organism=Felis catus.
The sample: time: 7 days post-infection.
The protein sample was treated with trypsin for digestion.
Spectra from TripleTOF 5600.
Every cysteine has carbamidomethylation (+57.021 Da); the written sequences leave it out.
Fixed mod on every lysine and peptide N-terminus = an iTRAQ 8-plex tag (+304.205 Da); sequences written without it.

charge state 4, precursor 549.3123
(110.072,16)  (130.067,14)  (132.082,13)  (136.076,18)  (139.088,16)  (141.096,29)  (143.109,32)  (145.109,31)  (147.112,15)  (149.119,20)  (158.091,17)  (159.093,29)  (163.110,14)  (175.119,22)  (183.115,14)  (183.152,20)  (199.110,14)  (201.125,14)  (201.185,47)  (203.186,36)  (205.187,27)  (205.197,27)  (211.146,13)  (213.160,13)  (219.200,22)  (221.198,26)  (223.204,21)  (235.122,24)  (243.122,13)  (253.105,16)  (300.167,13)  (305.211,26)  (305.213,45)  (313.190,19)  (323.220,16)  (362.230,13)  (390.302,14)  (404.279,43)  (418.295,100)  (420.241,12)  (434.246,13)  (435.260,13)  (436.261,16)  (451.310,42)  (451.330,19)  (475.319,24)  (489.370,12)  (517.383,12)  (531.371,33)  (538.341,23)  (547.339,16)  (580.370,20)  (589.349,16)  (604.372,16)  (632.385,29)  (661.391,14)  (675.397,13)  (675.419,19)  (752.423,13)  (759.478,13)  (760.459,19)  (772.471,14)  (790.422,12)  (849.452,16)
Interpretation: LVDAGFVWTEPHSK
ID confidence: leaning
Competing matches: ISGEKEDTTSSK (doubtful)
The fragments do not clearly separate these candidates.
Observed mass: 2193.220 Da
Peak assignments, assuming the first: imm. H 110.072, imm. W 159.093, whole tag 305.211, a1 390.302, b1 418.295, y1 451.310, a2 489.370, y2 538.341, b3 632.385, y3 675.419, b5 760.459, y4 772.471